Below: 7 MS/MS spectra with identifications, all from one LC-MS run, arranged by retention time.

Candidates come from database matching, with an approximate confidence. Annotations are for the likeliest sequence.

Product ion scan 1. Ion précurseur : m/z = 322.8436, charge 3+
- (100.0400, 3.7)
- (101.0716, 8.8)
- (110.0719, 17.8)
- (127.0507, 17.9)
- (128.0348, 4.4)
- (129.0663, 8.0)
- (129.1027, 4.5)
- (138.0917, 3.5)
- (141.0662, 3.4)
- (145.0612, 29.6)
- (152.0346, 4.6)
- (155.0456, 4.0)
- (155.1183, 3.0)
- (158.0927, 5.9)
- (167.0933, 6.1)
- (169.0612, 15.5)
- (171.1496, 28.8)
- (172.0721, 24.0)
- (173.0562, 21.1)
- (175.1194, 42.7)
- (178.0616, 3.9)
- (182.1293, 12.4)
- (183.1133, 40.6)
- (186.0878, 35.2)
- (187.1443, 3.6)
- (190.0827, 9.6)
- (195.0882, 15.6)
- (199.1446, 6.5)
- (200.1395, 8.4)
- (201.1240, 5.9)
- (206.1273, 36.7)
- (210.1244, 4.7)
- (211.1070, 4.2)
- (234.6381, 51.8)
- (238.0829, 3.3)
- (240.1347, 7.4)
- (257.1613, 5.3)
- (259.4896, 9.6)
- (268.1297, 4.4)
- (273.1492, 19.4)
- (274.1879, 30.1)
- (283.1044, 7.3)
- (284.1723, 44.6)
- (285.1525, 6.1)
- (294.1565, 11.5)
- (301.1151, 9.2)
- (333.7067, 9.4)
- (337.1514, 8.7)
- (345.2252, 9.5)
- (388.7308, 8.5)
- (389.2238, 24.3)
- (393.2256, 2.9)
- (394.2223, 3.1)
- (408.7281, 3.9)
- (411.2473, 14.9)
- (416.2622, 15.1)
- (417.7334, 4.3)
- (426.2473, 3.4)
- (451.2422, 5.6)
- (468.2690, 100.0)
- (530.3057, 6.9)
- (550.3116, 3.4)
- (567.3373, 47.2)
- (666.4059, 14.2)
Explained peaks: 175.1194 = y1 +R | 274.1879 = y2 +V | 411.2473 = y3 +H | 206.1273 = y3++ | 468.2690 = y4 +G | 234.6381 = y4++ | 567.3373 = y5 +V | 284.1723 = y5++ | 666.4059 = y6 +V | 333.7067 = y6++ | 426.2473 = y8++ +GQ | 173.0562 = b2 +N[Deamidated]G | 301.1151 = b3 +Q | 158.0927 = y1-NH3 | 257.1613 = y2-NH3 | 394.2223 = y3-NH3 | 451.2422 = y4-NH3 | 550.3116 = y5-NH3 | 389.2238 = y7-NH3++ | 417.7334 = y8-NH3++ | 155.0456 = b2-H2O | 283.1044 = b3-H2O | 145.0612 = a2 | 167.0933 = internal GH-CO | 171.1496 = internal VV-CO | 186.0878 = internal GQ | 195.0882 = internal GH | 199.1446 = internal VV | 294.1565 = internal VGH | 393.2256 = internal VVGH | 101.0716 = immonium Q | 110.0719 = immonium H
Match: N[Deamidated]GQVVGHVR
Estimated probability: 0.95
Mods: deamidation on N1
Intensity explained: 69%

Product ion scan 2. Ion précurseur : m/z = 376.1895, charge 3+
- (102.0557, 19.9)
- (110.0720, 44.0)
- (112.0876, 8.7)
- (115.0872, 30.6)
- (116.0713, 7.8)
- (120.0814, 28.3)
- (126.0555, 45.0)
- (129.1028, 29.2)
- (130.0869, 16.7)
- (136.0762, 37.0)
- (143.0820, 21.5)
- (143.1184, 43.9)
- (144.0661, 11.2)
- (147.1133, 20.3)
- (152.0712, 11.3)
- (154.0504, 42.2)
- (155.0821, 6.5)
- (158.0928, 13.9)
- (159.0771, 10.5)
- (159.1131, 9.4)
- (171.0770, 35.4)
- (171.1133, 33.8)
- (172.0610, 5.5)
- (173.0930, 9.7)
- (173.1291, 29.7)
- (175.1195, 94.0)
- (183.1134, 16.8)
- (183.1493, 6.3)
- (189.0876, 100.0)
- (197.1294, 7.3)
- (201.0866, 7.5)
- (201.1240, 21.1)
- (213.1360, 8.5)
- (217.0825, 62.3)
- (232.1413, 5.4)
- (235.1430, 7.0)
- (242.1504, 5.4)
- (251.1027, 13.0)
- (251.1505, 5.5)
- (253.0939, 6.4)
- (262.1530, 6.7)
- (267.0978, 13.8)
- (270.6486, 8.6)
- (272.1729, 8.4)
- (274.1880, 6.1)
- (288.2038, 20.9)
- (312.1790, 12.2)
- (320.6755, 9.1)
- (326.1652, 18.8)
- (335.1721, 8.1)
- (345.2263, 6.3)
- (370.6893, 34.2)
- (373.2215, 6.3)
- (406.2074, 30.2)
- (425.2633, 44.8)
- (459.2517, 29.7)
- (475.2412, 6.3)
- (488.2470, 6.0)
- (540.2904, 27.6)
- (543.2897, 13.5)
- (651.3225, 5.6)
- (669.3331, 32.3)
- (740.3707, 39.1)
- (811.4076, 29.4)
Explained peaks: 175.1195 = y1 +R | 288.2038 = y2 +L | 425.2633 = y3 +H | 213.1360 = y3++ | 540.2904 = y4 +N[Deamidated] | 270.6486 = y4++ | 669.3331 = y5 +E | 335.1721 = y5++ | 740.3707 = y6 +A | 370.6893 = y6++ | 811.4076 = y7 +A | 406.2074 = y7++ | 217.0825 = b2 +SE | 158.0928 = y1-NH3 | 651.3225 = y5-H2O | 326.1652 = y5-H2O++ | 189.0876 = a2 | 115.0872 = internal AA-CO | 143.0820 = internal AA | 143.1184 = internal VA-CO | 171.1133 = internal VA | 173.0930 = internal AE-CO | 201.0866 = internal AE | 242.1504 = internal VAA | 251.1505 = internal HL | 253.0939 = internal N[Deamidated]H | 102.0557 = immonium E | 110.0720 = immonium H | 112.0876 = immonium R-NH3
Match: SEVAAEN[Deamidated]HLR
Estimated probability: 0.99
Mods: deamidation on N7
Intensity explained: 60%

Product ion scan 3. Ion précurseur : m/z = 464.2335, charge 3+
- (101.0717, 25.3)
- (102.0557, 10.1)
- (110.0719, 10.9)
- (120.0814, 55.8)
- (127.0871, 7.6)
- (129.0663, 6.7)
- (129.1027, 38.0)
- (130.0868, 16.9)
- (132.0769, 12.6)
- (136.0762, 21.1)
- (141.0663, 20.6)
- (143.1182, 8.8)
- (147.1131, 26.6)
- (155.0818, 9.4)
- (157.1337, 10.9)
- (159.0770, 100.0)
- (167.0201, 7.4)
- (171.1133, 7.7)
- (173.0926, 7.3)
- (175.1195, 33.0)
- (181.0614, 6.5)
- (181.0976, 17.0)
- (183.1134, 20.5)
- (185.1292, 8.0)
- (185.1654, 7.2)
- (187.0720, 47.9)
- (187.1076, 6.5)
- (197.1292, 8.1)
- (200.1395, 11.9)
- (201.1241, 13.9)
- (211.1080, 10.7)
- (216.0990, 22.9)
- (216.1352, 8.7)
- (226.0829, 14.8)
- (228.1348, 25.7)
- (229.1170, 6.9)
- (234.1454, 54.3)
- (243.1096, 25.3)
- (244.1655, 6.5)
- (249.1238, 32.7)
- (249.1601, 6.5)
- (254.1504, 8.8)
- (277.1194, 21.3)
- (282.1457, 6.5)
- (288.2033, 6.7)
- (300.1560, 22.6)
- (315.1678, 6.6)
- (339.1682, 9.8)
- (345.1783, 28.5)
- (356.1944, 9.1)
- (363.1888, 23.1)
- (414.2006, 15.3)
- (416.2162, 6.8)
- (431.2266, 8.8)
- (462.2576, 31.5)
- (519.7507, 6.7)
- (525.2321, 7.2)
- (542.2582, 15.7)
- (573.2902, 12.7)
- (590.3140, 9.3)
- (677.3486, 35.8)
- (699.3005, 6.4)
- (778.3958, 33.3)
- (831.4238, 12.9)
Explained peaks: 147.1131 = y1 +K | 234.1454 = y2 +S | 363.1888 = y3 +E | 462.2576 = y4 +V | 590.3140 = y5 +Q | 677.3486 = y6 +S | 778.3958 = y7 +T | 187.0720 = b2 +DA | 300.1560 = b3 +L | 414.2006 = b4 +N | 542.2582 = b5 +Q | 129.1027 = y1-H2O | 130.0868 = y1-NH3 | 216.1352 = y2-H2O | 345.1783 = y3-H2O | 173.0926 = y3-H2O++ | 573.2902 = y5-NH3 | 831.4238 = y8-H2O | 416.2162 = y8-H2O++ | 282.1457 = b3-H2O | 525.2321 = b5-NH3 | 159.0770 = a2 | 157.1337 = internal AL-CO | 185.1292 = internal AL | 200.1395 = internal LN-CO | 201.1241 = internal VE-CO | 211.1080 = internal VE-H2O | 216.0990 = internal SQ | 228.1348 = internal LN | 229.1170 = internal VE | 243.1096 = internal NQ | 315.1678 = internal SQV | 356.1944 = internal LNQ | 101.0717 = immonium Q | 102.0557 = immonium E
Match: DALNQATSQVESK
Estimated probability: 0.99
Mods: none
Intensity explained: 65%

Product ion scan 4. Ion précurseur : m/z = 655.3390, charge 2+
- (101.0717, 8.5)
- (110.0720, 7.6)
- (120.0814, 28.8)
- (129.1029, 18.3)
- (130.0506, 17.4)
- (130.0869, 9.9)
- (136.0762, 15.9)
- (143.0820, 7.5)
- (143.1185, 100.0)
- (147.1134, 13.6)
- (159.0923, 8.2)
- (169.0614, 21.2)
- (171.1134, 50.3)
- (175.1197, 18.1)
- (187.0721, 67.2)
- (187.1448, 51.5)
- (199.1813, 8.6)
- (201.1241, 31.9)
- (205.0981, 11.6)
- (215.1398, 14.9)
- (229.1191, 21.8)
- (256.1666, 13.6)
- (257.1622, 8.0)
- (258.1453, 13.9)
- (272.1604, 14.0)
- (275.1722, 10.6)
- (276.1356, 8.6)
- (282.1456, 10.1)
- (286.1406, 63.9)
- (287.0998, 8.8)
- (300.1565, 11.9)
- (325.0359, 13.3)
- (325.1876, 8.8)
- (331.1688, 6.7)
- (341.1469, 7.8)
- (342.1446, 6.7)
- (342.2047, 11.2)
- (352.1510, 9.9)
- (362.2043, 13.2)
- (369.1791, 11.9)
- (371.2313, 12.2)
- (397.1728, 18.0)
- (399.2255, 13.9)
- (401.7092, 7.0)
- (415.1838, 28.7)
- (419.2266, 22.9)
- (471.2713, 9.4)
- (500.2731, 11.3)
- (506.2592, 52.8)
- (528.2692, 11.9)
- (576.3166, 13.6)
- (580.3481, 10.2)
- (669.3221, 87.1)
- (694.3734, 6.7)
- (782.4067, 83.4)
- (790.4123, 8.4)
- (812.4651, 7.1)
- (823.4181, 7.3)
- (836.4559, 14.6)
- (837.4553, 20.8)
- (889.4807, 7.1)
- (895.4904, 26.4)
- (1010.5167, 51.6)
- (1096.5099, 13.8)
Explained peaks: 147.1134 = y1 +K | 275.1722 = y2 +Q | 362.2043 = y3 +S | 419.2266 = y4 +G | 506.2592 = y5 +S | 669.3221 = y6 +Y | 782.4067 = y7 +L | 895.4904 = y8 +I | 1010.5167 = y9 +D | 187.0721 = b2 +Q[Deamidated]G | 300.1565 = b3 +I | 415.1838 = b4 +D | 528.2692 = b5 +I | 129.1029 = y1-H2O | 130.0869 = y1-NH3 | 257.1622 = y2-H2O | 258.1453 = y2-NH3 | 169.0614 = b2-H2O | 282.1456 = b3-H2O | 397.1728 = b4-H2O | 272.1604 = a3 | 500.2731 = a5 | 143.1185 = internal GI-CO | 171.1134 = internal GI | 201.1241 = internal ID-CO | 229.1191 = internal ID | 286.1406 = internal GID | 342.2047 = internal IDI | 399.2255 = internal GIDI | 101.0717 = immonium Q | 136.0762 = immonium Y
Match: Q[Deamidated]GIDILYSGSQK
Estimated probability: 0.99
Mods: deamidation on Q1
Intensity explained: 69%

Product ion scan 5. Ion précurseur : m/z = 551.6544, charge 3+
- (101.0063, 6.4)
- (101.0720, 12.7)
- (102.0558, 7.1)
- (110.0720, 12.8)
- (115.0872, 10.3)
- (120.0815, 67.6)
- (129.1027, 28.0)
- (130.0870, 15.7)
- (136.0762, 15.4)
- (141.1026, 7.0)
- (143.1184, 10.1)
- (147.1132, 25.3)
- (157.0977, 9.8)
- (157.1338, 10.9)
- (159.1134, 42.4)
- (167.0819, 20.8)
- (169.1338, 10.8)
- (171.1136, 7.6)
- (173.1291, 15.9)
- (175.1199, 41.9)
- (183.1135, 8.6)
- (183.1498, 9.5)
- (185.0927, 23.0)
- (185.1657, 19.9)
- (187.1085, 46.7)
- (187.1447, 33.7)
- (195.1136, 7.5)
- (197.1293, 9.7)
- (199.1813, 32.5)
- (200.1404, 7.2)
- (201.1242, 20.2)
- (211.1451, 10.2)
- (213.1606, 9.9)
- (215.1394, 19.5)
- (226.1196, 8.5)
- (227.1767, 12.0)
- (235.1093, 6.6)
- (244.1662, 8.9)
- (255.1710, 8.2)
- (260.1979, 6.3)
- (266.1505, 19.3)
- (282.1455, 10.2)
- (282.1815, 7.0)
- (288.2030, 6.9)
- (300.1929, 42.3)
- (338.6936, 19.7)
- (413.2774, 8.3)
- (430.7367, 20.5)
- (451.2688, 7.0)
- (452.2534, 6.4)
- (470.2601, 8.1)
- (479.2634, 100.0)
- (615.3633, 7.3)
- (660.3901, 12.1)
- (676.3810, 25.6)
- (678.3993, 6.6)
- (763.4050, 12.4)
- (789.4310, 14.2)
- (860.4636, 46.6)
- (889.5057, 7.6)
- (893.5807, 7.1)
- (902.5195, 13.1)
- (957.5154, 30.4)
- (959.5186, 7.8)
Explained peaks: 175.1199 = y1 +R | 288.2030 = y2 +I | 451.2688 = y3 +Y | 676.3810 = y5 +PQ | 338.6936 = y5++ | 860.4636 = y7 +PS | 430.7367 = y7++ | 957.5154 = y8 +P | 479.2634 = y8++ | 187.1085 = b2 +SV | 300.1929 = b3 +I | 413.2774 = b4 +L | 470.2601 = y8-H2O++ | 282.1815 = b3-H2O | 159.1134 = a2 | 157.0977 = internal PS-CO | 167.0819 = internal PS-H2O | 169.1338 = internal VP-CO | 183.1498 = internal LP-CO | 185.0927 = internal PS | 185.1657 = internal VI-CO | 195.1136 = internal PP | 197.1293 = internal VP | 199.1813 = internal IL-CO | 211.1451 = internal LP | 213.1606 = internal VI | 226.1196 = internal PQ | 227.1767 = internal IL | 282.1455 = internal PPS | 101.0720 = immonium Q | 136.0762 = immonium Y
Match: SVILPSVPPSPQYIR
Estimated probability: 0.99
Mods: none
Intensity explained: 60%

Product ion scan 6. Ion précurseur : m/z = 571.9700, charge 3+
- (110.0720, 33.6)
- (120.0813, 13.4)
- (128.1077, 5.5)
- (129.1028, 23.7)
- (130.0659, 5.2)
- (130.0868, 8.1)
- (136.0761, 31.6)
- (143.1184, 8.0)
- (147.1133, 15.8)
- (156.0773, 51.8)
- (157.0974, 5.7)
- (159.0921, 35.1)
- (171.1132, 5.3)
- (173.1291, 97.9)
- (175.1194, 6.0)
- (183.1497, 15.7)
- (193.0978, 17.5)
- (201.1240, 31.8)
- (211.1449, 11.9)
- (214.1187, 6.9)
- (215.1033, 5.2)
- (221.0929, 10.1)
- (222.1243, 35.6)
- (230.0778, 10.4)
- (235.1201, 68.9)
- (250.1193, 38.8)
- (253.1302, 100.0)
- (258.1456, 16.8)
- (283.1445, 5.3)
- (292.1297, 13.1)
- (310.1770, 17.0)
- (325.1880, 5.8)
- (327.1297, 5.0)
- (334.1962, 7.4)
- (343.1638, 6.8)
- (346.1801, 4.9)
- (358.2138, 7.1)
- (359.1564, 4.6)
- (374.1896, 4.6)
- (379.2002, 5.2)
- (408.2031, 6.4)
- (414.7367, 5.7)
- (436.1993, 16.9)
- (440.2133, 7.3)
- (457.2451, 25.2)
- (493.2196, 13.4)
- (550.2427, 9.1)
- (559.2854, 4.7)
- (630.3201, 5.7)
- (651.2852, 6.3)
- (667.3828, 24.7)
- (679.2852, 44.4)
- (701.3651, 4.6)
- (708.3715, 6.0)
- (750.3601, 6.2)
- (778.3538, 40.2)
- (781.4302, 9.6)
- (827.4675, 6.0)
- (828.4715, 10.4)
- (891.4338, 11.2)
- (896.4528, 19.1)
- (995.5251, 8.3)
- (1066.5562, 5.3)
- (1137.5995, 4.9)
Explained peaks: 147.1133 = y1 +K | 310.1770 = y2 +Y | 457.2451 = y3 +F | 667.3828 = y5 +PI | 334.1962 = y5++ | 781.4302 = y6 +N | 896.4528 = y7 +D | 995.5251 = y8 +V | 1066.5562 = y9 +A | 1137.5995 = y10 +A | 201.1240 = b2 +SL | 258.1456 = b3 +G | 129.1028 = y1-H2O | 130.0868 = y1-NH3 | 559.2854 = b6-H2O | 630.3201 = b7-H2O | 701.3651 = b8-H2O | 173.1291 = a2 | 214.1187 = internal GVG | 292.1297 = internal GYA | 325.1880 = internal NPI | 327.1297 = internal DNP | 358.2138 = internal PIF | 440.2133 = internal DNPI | 120.0813 = immonium F | 136.0761 = immonium Y
Match: SLGVGYAAVDNPIFYK
Estimated probability: 0.99
Mods: none
Intensity explained: 38%

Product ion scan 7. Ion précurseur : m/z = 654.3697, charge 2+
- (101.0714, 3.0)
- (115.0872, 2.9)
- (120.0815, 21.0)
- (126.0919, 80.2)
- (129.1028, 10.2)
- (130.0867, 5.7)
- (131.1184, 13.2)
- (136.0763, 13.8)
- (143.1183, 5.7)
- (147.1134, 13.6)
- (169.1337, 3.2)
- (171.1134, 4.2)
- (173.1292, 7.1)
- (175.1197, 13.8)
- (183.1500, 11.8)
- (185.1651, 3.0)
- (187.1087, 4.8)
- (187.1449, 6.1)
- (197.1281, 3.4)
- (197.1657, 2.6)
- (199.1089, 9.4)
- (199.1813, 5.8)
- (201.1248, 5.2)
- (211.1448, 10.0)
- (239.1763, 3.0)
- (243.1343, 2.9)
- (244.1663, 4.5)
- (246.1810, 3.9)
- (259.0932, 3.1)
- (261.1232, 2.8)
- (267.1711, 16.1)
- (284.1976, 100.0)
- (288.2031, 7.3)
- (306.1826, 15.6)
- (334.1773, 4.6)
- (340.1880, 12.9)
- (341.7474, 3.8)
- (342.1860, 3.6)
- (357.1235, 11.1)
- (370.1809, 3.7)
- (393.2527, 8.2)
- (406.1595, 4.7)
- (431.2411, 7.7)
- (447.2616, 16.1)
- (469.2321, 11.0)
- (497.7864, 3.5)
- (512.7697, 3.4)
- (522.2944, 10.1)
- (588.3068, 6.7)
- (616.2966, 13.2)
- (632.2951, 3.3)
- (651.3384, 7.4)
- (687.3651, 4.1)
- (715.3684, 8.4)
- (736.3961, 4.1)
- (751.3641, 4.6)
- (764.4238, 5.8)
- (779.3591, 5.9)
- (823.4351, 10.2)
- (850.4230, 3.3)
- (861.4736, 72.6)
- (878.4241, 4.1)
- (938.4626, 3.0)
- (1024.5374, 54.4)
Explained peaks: 147.1134 = y1 +K | 246.1810 = y2 +V | 393.2527 = y3 +F | 522.2944 = y4 +E | 651.3384 = y5 +E | 764.4238 = y6 +L | 861.4736 = y7 +P | 431.2411 = y7++ | 1024.5374 = y8 +Y | 512.7697 = y8++ | 284.1976 = b2 +[Acetyl]-LK | 447.2616 = b3 +Y | 129.1028 = y1-H2O | 130.0867 = y1-NH3 | 267.1711 = b2-NH3 | 183.1500 = internal PL-CO | 211.1448 = internal PL | 243.1343 = internal LE | 259.0932 = internal EE | 261.1232 = internal YP | 340.1880 = internal PLE | 406.1595 = internal EEF | 469.2321 = internal PLEE | 616.2966 = internal PLEEF | 715.3684 = internal PLEEFV | 120.0815 = immonium F | 136.0763 = immonium Y
Match: [Acetyl]-LKYPLEEFVK
Estimated probability: 0.95
Other contenders: LK[Acetyl]YPLEEFVK [0.05]
Mods: acetylation on the N-terminus
Intensity explained: 61%

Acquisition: Sample source (organism): Homo sapiens. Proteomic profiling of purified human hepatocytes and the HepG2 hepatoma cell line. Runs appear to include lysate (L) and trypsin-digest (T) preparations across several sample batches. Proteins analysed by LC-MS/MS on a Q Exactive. Experimental condition: method: Q Exactive, LC-MS/MS. Digested with trypsin. Fragment ions were generated by HCD.